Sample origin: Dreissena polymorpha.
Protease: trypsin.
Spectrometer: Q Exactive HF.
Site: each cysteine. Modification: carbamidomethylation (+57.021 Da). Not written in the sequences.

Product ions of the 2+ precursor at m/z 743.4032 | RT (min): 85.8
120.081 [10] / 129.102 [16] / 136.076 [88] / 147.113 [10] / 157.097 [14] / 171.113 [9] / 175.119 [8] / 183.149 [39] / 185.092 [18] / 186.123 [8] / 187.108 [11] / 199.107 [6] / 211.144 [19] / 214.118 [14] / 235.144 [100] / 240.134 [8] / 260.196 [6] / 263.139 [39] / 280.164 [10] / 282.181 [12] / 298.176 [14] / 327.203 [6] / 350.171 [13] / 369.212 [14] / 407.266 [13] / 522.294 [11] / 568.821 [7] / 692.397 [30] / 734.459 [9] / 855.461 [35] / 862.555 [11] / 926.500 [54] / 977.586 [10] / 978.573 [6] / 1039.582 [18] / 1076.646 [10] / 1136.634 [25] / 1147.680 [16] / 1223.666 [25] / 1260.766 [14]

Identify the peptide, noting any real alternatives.
YVSPIAYGLDFLK (prob. 0.99)

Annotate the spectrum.
| m/z | ion |
|---|---|
| 147.113 | y1 +K |
| 260.196 | y2 +L |
| 407.266 | y3 +F |
| 522.294 | y4 +D |
| 692.397 | y6 +GL |
| 855.461 | y7 +Y |
| 926.500 | y8 +A |
| 1039.582 | y9 +I |
| 1136.634 | y10 +P |
| 568.821 | y10²⁺ |
| 1223.666 | y11 +S |
| 263.139 | b2 +YV |
| 350.171 | b3 +S |
| 129.102 | y1-H2O |
| 235.144 | a2 |
| 157.097 | int(SP-CO) |
| 171.113 | int(GL) |
| 183.149 | int(PI-CO) |
| 185.092 | int(SP) |
| 187.108 | int(VS) |
| 211.144 | int(PI) |
| 280.164 | int(SPI-H2O) |
| 282.181 | int(PIA) |
| 298.176 | int(SPI) |
| 369.212 | int(SPIA) |
| 120.081 | immonium F |
| 136.076 | immonium Y |

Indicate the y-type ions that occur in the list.
y1, y2, y3, y4, y6, y7, y8, y9, y10 and y11.

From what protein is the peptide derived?
ABC transmembrane type-1 domain-containing protein (DPMN_022706, A0A9D4NKT4), residues 653 to 665.

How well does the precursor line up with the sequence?
The deviation from the calculated m/z of 743.4030 is +0.2 ppm.

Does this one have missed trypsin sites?
No.